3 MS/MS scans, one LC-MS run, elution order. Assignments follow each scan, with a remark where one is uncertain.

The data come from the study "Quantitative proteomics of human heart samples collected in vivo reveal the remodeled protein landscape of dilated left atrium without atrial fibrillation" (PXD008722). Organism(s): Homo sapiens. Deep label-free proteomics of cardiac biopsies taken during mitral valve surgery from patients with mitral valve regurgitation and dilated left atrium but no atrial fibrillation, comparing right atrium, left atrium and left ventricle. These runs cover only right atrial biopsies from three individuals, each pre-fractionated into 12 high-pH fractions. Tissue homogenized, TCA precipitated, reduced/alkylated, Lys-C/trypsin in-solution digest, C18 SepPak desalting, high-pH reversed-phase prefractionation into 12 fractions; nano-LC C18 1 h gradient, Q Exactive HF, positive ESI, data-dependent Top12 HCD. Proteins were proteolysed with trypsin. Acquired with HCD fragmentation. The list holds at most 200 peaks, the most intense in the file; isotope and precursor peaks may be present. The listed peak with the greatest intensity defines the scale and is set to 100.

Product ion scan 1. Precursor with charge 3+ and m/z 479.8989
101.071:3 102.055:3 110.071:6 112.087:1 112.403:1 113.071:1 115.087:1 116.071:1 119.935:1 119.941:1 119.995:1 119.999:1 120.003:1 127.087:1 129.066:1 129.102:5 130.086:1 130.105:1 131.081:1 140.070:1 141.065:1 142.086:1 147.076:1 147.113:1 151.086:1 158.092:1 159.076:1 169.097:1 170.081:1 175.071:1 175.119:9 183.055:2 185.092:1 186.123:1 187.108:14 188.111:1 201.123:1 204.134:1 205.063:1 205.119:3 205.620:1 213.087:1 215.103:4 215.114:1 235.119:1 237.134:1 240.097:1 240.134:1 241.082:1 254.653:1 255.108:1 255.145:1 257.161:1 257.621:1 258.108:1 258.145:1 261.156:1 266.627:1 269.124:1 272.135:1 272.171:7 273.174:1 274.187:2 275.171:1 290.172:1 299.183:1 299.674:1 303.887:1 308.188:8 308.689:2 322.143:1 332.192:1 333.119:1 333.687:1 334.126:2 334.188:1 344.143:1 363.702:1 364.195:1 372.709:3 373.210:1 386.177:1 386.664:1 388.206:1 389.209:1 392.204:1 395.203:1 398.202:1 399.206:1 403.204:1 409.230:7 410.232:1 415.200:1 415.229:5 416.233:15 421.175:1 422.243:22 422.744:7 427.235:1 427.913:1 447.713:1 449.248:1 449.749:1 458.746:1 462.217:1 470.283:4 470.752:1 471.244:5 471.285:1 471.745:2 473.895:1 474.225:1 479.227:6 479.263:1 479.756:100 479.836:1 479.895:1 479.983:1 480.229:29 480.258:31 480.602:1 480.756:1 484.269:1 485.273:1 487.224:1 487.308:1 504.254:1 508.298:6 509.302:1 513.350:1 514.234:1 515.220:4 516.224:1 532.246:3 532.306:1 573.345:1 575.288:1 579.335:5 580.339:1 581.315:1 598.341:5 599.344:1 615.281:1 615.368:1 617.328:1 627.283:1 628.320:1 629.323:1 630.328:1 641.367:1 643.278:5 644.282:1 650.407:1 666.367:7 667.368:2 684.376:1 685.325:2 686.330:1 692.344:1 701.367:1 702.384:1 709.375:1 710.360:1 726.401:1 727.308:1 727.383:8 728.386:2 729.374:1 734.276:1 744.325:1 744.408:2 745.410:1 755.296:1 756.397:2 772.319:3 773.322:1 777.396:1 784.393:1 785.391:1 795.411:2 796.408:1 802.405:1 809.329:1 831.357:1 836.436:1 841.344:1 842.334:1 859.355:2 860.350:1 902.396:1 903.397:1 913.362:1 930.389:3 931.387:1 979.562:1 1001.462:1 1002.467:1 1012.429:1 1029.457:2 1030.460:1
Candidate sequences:
  N[Deamidated]RNEQESAVHPR: likely
  NRN[Deamidated]EQESAVHPR: unlikely
The site of the modification is ambiguous.
Protein match: Drebrin-like protein (DBNL, Q9UJU6)
Assigned peaks for the first candidate:
- 101.071: imm. Q
- 102.055: imm. E
- 110.071: imm. H
- 112.087: imm. R-NH3
- 158.092: y1-NH3
- 175.119: y1
- 205.119: y3 2+
- 205.620: y3 2+ isotope
- 240.134: int(SAV-H2O)
- 254.653: y4 2+
- 255.108: b2-NH3
- 255.145: y2-NH3
- 258.145: int(SAV)
- 272.135: b2
- 272.171: y2
- 273.174: y2 isotope
- 290.172: y5 2+
- 322.143: b5 2+
- 333.687: y6 2+
- 334.188: int(VHP)
- 386.177: b3
- 386.664: b6 2+
- 392.204: y3-NH3
- 395.203: int(SAVH)
- 409.230: y3
- 410.232: y3 isotope
- 421.175: b7-H2O 2+
- 473.895: precursor-H2O 3+
- 474.225: precursor-NH3 3+
- 479.895: precursor 3+
- 487.224: a4
- 508.298: y4
- 509.302: y4 isotope
- 515.220: b4
- 516.224: b4 isotope
- 579.335: y5
- 580.339: y5 isotope
- 615.281: a5
- 643.278: b5
- 644.282: b5 isotope
- 666.367: y6
- 667.368: y6 isotope
- 744.325: a6
- 755.296: b6-NH3
- 772.319: b6
- 773.322: b6 isotope
- 777.396: y7-H2O
- 795.411: y7
- 796.408: y7 isotope
- 831.357: a7
- 841.344: b7-H2O
- 842.334: b7-NH3
- 859.355: b7
- 902.396: a8
- 903.397: a8 isotope
- 913.362: b8-NH3
- 930.389: b8
- 931.387: b8 isotope
- 1001.462: a9
- 1002.467: a9 isotope
- 1012.429: b9-NH3
- 1029.457: b9
- 1030.460: b9 isotope

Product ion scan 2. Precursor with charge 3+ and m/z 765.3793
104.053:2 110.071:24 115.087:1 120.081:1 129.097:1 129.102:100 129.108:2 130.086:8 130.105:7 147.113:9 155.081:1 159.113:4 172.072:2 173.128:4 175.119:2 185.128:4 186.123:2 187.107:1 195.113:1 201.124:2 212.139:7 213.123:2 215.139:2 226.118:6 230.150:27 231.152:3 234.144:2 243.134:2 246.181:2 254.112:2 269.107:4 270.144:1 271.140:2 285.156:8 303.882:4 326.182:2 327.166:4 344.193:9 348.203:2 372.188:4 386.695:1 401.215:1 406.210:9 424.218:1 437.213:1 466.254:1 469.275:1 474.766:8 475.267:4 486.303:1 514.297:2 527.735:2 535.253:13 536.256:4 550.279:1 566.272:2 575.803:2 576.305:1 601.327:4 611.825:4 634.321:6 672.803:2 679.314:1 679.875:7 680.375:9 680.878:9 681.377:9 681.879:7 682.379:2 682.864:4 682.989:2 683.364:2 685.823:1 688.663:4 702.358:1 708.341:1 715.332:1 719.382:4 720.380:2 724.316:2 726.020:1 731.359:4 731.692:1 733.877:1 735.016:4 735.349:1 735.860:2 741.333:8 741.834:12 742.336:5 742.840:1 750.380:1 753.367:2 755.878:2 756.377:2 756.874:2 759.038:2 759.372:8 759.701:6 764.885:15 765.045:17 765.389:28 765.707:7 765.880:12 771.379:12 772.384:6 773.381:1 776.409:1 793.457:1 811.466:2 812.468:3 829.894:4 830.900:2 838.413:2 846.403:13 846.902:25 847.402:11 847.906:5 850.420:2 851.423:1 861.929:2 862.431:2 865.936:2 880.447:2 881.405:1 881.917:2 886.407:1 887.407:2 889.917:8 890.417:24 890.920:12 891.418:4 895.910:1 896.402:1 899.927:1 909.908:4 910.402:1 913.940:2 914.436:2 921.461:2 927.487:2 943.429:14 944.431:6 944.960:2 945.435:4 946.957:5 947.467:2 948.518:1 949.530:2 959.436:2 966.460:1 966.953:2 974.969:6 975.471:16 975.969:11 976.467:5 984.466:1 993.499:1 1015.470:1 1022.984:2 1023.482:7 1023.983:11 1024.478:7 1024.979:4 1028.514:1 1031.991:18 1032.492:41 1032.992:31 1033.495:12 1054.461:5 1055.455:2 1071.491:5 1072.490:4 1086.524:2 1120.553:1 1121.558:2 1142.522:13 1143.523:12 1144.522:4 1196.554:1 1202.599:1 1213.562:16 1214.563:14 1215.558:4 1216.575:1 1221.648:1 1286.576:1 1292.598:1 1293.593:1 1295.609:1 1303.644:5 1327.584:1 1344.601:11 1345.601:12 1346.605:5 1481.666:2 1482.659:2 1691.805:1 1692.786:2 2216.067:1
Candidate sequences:
  TKNGLSPLHMAAQGDHVEC[Carbamidomethyl]VK via the M+2 peak: confident
Modifications: carbamidomethylation on C19
Molecular formula: C96H158N30O31S2
Share of listed intensity explained: 74%
Protein match: Ankyrin-2 (ANK2, Q01484)
Assigned peaks:
- 104.053: imm. M
- 110.071: imm. H
- 129.102: y1-H2O
- 130.086: y1-NH3
- 130.105: y1-H2O isotope
- 147.113: y1
- 172.072: int(NG)
- 173.128: int(LS-CO)
- 201.124: int(LS)
- 212.139: b2-H2O
- 213.123: b2-NH3
- 230.150: b2
- 231.152: b2 isotope
- 246.181: y2
- 269.107: int(HM)
- 271.140: int(AAQ)
- 285.156: int(NGL)
- 326.182: b3-H2O
- 327.166: b3-NH3
- 344.193: b3
- 348.203: int(PLH)
- 372.188: int(NGLS)
- 401.215: b4
- 406.210: y3
- 466.254: b9-NH3 2+
- 474.766: b9 2+
- 475.267: b9 2+ isotope
- 486.303: a5
- 514.297: b5
- 527.735: y9-NH3 2+
- 535.253: y4
- 536.256: y4 isotope
- 550.279: int(PLHMA)
- 575.803: b11 2+
- 576.305: b11 2+ isotope
- 601.327: b6
- 634.321: y5
- 672.803: y12 2+
- 680.375: b7-H2O
- 681.377: b7-H2O isotope
- 682.379: b7-H2O 2nd isotope
- 741.333: y13 2+
- 741.834: y13 2+ isotope
- 742.336: y13 2+ 2nd isotope
- 742.840: y13 2+ 3rd isotope
- 753.367: y6-H2O
- 759.038: precursor-NH3 3+
- 759.372: precursor-NH3 3+ isotope
- 759.701: precursor-NH3 3+ 2nd isotope
- 771.379: y6
- 772.384: y6 isotope
- 773.381: y6 2nd isotope
- 793.457: b8-H2O
- 811.466: b8
- 812.468: b8 isotope
- 846.403: y15 2+
- 846.902: y15 2+ isotope
- 847.402: y15 2+ 2nd isotope
- 847.906: y15 2+ 3rd isotope
- 881.405: y16-NH3 2+
- 886.407: y7
- 887.407: y7 isotope
- 889.917: y16 2+
- 890.417: y16 2+ isotope
- 890.920: y16 2+ 2nd isotope
- 891.418: y16 2+ 3rd isotope
- 943.429: y8
- 944.431: y8 isotope
- 945.435: y8 2nd isotope
- 948.518: b9
- 966.460: y18-NH3 2+
- 974.969: y18 2+
- 975.471: y18 2+ isotope
- 975.969: y18 2+ 2nd isotope
- 976.467: y18 2+ 3rd isotope
- 1015.470: b19-NH3 2+
- 1022.984: y19-H2O 2+
- 1023.482: y19-NH3 2+
- 1023.983: b19 2+
- 1024.478: b19 2+ isotope
- 1024.979: b19 2+ 2nd isotope
- 1031.991: y19 2+
- 1032.492: y19 2+ isotope
- 1032.992: y19 2+ 2nd isotope
- 1033.495: y19 2+ 3rd isotope
- 1054.461: y9-NH3
- 1055.455: y9-NH3 isotope
- 1071.491: y9
- 1072.490: y9 isotope
- 1142.522: y10
- 1143.523: y10 isotope
- 1144.522: y10 2nd isotope
- 1213.562: y11
- 1214.563: y11 isotope
- 1215.558: y11 2nd isotope
- 1221.648: b12
- 1327.584: y12-NH3
- 1344.601: y12
- 1345.601: y12 isotope
- 1346.605: y12 2nd isotope
- 1481.666: y13
- 1482.659: y13 isotope
- 1691.805: y15

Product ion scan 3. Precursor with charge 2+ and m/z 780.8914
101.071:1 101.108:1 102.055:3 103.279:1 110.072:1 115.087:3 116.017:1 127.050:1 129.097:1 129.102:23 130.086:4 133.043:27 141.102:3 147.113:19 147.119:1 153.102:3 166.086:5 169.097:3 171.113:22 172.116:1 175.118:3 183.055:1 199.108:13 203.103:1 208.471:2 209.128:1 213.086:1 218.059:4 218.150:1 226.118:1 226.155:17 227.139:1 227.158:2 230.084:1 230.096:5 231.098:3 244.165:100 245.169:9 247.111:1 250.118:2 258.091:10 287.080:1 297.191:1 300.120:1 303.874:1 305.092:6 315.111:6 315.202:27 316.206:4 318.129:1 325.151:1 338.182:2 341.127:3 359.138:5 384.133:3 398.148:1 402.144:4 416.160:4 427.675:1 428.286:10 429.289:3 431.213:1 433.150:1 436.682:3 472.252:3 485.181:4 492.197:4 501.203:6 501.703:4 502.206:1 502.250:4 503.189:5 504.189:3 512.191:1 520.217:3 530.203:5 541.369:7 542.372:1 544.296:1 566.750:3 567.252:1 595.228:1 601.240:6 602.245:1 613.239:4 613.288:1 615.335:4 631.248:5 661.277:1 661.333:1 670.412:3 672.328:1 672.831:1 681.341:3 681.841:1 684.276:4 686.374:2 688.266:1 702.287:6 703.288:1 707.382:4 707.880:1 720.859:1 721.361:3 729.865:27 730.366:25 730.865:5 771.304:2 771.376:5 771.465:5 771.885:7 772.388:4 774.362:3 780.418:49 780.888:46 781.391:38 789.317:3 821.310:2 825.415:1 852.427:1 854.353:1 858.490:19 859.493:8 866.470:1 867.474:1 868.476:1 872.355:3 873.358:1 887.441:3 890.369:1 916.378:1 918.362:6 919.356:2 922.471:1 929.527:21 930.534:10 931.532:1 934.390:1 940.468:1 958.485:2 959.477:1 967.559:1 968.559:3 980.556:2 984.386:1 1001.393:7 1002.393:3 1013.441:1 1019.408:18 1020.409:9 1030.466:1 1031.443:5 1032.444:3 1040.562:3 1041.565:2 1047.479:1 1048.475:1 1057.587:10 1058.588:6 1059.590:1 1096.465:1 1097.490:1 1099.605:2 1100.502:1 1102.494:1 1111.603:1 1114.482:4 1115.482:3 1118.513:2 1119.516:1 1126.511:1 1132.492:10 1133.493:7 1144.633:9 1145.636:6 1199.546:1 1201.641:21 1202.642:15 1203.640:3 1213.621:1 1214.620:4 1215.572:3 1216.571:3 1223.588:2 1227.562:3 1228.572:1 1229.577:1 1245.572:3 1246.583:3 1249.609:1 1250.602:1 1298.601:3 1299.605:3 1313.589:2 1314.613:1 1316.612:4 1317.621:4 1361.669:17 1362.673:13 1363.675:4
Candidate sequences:
  TPC[Carbamidomethyl]GSQASTEILAPK via the M+1 peak: confident
Modifications: carbamidomethylation on C3
Molecular formula: C65H110N18O24S
Share of listed intensity explained: 69%
Protein match: Unconventional myosin-XVIIIb (MYO18B, Q8IUG5)
Assigned peaks:
- 101.071: imm. Q
- 101.108: imm. K
- 102.055: imm. E
- 129.102: y1-H2O
- 130.086: y1-NH3
- 133.043: imm. C(cam)
- 141.102: int(AP-CO)
- 147.113: y1
- 169.097: int(AP)
- 171.113: a2
- 172.116: a2 isotope
- 199.108: b2
- 203.103: int(TE-CO)
- 213.086: int(TE-H2O)
- 218.059: int(C[Carbamidomethyl]G)
- 226.155: y2-H2O
- 227.139: y2-NH3
- 227.158: y2-H2O isotope
- 230.096: int(PC[Carbamidomethyl]-CO)
- 231.098: int(TE)
- 244.165: y2
- 245.169: y2 isotope
- 258.091: int(PC[Carbamidomethyl])
- 287.080: int(C[Carbamidomethyl]GS-H2O)
- 297.191: y3-H2O
- 300.120: int(STE-H2O)
- 305.092: int(C[Carbamidomethyl]GS)
- 315.111: int(PC[Carbamidomethyl]G)
- 315.202: y3
- 316.206: y3 isotope
- 318.129: int(STE)
- 341.127: b3-H2O
- 359.138: b3
- 398.148: b4-H2O
- 402.144: int(PC[Carbamidomethyl]GS)
- 416.160: b4
- 428.286: y4
- 429.289: y4 isotope
- 431.213: int(STEI)
- 433.150: int(C[Carbamidomethyl]GSQ)
- 485.181: b5-H2O
- 503.189: b5
- 504.189: b5 isotope
- 530.203: int(PC[Carbamidomethyl]GSQ)
- 541.369: y5
- 542.372: y5 isotope
- 601.240: int(PC[Carbamidomethyl]GSQA)
- 602.245: int(PC[Carbamidomethyl]GSQA) isotope
- 613.239: b6-H2O
- 631.248: b6
- 670.412: y6
- 672.328: y13-H2O 2+
- 672.831: y13-H2O 2+ isotope
- 681.341: y13 2+
- 681.841: y13 2+ isotope
- 684.276: b7-H2O
- 702.287: b7
- 703.288: b7 isotope
- 720.859: y14-H2O 2+
- 721.361: y14-H2O 2+ isotope
- 729.865: y14 2+
- 730.366: y14 2+ isotope
- 730.865: y14 2+ 2nd isotope
- 771.304: b8-H2O
- 771.465: y7
- 789.317: b8
- 858.490: y8
- 859.493: y8 isotope
- 872.355: b9-H2O
- 873.358: b9-H2O isotope
- 890.369: b9
- 929.527: y9
- 930.534: y9 isotope
- 931.532: y9 2nd isotope
- 1001.393: b10-H2O
- 1002.393: b10-H2O isotope
- 1019.408: b10
- 1020.409: b10 isotope
- 1040.562: y10-NH3
- 1041.565: y10-NH3 isotope
- 1057.587: y10
- 1058.588: y10 isotope
- 1059.590: y10 2nd isotope
- 1114.482: b11-H2O
- 1115.482: b11-H2O isotope
- 1132.492: b11
- 1133.493: b11 isotope
- 1201.641: y12
- 1202.642: y12 isotope
- 1203.640: y12 2nd isotope
- 1227.562: b12-H2O
- 1228.572: b12-H2O isotope
- 1229.577: b12-H2O 2nd isotope
- 1245.572: b12
- 1246.583: b12 isotope
- 1298.601: b13-H2O
- 1299.605: b13-H2O isotope
- 1316.612: b13
- 1317.621: b13 isotope
- 1361.669: y13
- 1362.673: y13 isotope
- 1363.675: y13 2nd isotope